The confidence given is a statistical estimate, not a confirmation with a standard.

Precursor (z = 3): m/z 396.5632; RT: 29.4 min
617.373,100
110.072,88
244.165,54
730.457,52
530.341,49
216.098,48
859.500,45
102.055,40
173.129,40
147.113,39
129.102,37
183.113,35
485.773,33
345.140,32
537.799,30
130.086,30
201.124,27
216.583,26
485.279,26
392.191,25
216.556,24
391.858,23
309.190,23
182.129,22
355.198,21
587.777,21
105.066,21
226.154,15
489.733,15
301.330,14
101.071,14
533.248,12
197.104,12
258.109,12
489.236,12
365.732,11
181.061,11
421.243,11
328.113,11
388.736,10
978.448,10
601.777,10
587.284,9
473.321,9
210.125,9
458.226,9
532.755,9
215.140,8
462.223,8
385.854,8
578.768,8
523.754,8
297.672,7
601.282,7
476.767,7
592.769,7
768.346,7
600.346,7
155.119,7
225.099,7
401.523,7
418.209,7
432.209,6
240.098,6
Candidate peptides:
  LSQELSGGRIK - 0.99
Modified residues: none
Molecular formula: C50H90N16O17
Precursor mass error: +0.7 ppm
Explained intensity: 55%
Bonds covered: 8 of 10
Protein match: Actin-related protein 3B (Actr3b, Q641P0)
Position in protein: 349-359
Measured neutral mass: 1186.668 Da
Stretches of unproven order: G8-I10
Labelled peaks: y1 at 147.113, y4 at 473.321, y5 at 530.341, y6 at 617.373, y6²⁺ at 309.190, y7 at 730.457, y7²⁺ at 365.732, y8 at 859.500, y10²⁺ at 537.799, b2 at 201.124, b4 at 458.226, y1-H2O at 129.102, y1-NH3 at 130.086, y6-NH3 at 600.346, y9-H2O²⁺ at 485.279, y9-NH3²⁺ at 485.773, b2-H2O at 183.113, a2 at 173.129, internal SQ at 216.098, internal QE-H2O at 240.098, internal QE at 258.109, internal SQE at 345.140, imm(Q) at 101.071, imm(E) at 102.055

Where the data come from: The sample derives from Mus musculus. The sample: strain: C57BL/10J; extract: SDS lysate, MED FASP LysC and trypsin digest. Protease used: trypsin. Peptides were fragmented with HCD and the spectra were recorded on Q Exactive HF.